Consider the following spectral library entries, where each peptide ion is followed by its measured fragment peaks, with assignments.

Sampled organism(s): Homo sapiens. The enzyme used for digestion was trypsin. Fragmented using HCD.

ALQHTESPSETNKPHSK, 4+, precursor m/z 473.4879
110.071/15 "imm H"
129.102/56 "y1-H2O"
130.086/14 "y1-NH3"
147.113/35 "y1"
157.097/11 "SP-CO internal"
157.133/100 "a2"
185.092/11 "SP internal"
185.128/18 "b2"
200.139/32
221.103/18
225.098/15 "HS internal"
226.118/12 "y4-NH3++"
228.134/84
234.145/27 "y2"
235.119/30 "PH internal"
246.181/76
248.114/10
249.098/29
266.124/12 "QH internal"
327.202/50
350.146/15
371.204/13 "y3"
406.225/10 "y7++"
450.244/16 "b4"
456.281/32
468.255/78 "y4"
514.262/14 "y9++"
527.257/11
547.223/11
548.208/11
551.929/11
557.929/16
562.788/46 "y10++"
596.349/10 "y5"
606.305/13 "y11++"
710.392/14 "y6"
745.462/10
811.442/21 "y7"
816.499/15
1027.495/10
Estimated confidence: secure